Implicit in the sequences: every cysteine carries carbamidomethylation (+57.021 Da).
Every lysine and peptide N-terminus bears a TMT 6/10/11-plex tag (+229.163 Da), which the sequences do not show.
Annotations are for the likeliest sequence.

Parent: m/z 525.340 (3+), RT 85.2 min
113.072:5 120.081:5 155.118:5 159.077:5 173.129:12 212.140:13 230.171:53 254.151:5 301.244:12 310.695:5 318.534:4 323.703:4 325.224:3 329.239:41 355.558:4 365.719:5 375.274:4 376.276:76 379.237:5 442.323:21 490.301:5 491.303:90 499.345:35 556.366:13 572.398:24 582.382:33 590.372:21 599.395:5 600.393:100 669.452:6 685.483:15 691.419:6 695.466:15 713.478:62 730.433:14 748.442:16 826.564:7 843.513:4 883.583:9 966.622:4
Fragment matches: {"int(GT)": 159.08, "whole tag": 230.17, "a1": 301.24, "b1": 329.24, "y5-18(2+)": 365.72, "y1": 376.28, "b2": 442.32, "y2": 491.30, "b3": 499.35, "a4": 572.40, "b4-18": 582.38, "y3": 590.37, "b4": 600.39, "a5": 685.48, "y4": 691.42, "b5-18": 695.47, "b5": 713.48, "y5-18": 730.43, "y5": 748.44, "b6": 826.56, "y6-18": 843.51, "b7": 883.58, "b8-18": 966.62}
Possible identities:
1. VIGTLLGTVDK - near certain
Mods: only the fixed ones
Elemental formula: C66[13C]8H130N14[15N]2O20
Share of listed intensity explained: 86%
Cleavages seen: 10 of 10
Protein's organism: Mus musculus
Measured neutral mass: 1572.998 Da
Order not fixed by the main ion series: none

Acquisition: Taxon: Mus musculus. Proteomics of mouse muscle with chronic mTORC1 stimulation through muscle-specific Tsc1 deletion, with or without PKB/Akt stimulation, compared with controls. The study tests how mTORC1 drives ubiquitin-proteasome system stimulation and muscle atrophy. The sample: material: skeletal muscle. enzyme=trypsin. MS used: Q Exactive HF.